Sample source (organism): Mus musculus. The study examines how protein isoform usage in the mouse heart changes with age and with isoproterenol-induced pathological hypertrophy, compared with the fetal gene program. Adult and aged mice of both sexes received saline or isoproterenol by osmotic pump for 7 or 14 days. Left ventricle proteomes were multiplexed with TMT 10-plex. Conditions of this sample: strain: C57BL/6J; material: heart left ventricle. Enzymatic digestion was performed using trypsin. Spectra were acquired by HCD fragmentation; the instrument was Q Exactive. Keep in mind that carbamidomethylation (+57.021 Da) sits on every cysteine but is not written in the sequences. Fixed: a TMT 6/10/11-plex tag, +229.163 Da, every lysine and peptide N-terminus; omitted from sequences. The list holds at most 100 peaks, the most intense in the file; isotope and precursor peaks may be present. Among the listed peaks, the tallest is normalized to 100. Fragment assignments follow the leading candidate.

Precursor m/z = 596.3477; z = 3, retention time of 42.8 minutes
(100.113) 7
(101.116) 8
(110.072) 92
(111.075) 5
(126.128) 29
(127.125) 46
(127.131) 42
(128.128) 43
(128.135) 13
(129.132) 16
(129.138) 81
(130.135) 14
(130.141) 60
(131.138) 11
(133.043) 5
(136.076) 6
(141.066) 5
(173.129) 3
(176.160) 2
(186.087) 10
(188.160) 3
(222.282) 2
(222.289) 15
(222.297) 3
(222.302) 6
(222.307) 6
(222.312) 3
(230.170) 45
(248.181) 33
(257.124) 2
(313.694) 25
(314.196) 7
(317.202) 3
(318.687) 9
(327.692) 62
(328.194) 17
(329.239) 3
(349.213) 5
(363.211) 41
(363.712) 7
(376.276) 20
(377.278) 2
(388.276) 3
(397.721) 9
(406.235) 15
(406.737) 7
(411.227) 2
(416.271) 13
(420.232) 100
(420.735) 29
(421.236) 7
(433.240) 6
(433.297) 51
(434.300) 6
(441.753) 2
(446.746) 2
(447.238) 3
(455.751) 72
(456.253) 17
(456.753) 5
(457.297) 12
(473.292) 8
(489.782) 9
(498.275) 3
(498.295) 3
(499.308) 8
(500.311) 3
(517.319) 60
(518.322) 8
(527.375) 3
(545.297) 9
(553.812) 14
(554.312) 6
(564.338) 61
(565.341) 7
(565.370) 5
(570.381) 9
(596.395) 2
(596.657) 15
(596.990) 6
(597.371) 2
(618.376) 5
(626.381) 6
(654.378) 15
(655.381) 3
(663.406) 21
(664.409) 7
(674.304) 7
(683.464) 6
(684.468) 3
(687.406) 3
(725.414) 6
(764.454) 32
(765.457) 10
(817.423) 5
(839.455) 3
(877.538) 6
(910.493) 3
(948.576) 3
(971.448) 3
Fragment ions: b6^2 at 420.232; imm. H at 110.072; tag reporter at 129.138; b7^2 at 455.751; b4^2 at 327.692; y3 at 564.338; tag reporter at 130.141; b3 at 517.319; y2 at 433.297; tag reporter at 127.125; intact tag at 230.170; tag reporter at 128.128; tag reporter at 127.131; b5^2 at 363.211; y5 at 764.454; tag reporter at 126.128; b6^2 M+1 at 420.735; y4 at 663.406; y1 at 376.276; b7^2 M+1 at 456.253; b4^2 M+1 at 328.194; tag reporter at 129.132; b4 at 654.378; b9-18^2 at 553.812; tag reporter at 130.135; tag reporter at 128.135; b2 at 416.271; tag reporter at 131.138; y5 M+1 at 765.457; internal-AN at 186.087; b4-18^2 at 318.687; b3-18 at 499.308; b3 M+1 at 518.322; y4 M+1 at 664.409; b5^2 M+1 at 363.712; y3 M+1 at 565.341; b6^2 M+2 at 421.236; b5 at 725.414; y2 M+1 at 434.300; b9-18^2 M+1 at 554.312; a4 at 626.381; y6 at 877.538; imm. H M+1 at 111.075; b7^2 M+2 at 456.753; b6 at 839.455; b3-18 M+1 at 500.311; b7-17^2 at 447.238; b1 at 317.202; b7 at 910.493; y7 at 948.576; b4 M+1 at 655.381; a2 at 388.276; y1 M+1 at 377.278; b6-18^2 at 411.227; internal-ANA at 257.124; b7-18^2 at 446.746
Peptide: SVTHANALTVMGK
Certainty: very high, 99%
Next best: none
Mods: only the fixed ones | Molecular formula: C72[13C]8H137N19[15N]2O22S | Calculated mass: 1786.0177 Da | Error: +2.0 ppm | Bond coverage: 12 of 12 | Source protein: Band 3 anion transport protein (Slc4a1, P04919) | Protein positions: 749-761 | Protein's organism: Mus musculus | Residues the ladder does not order: none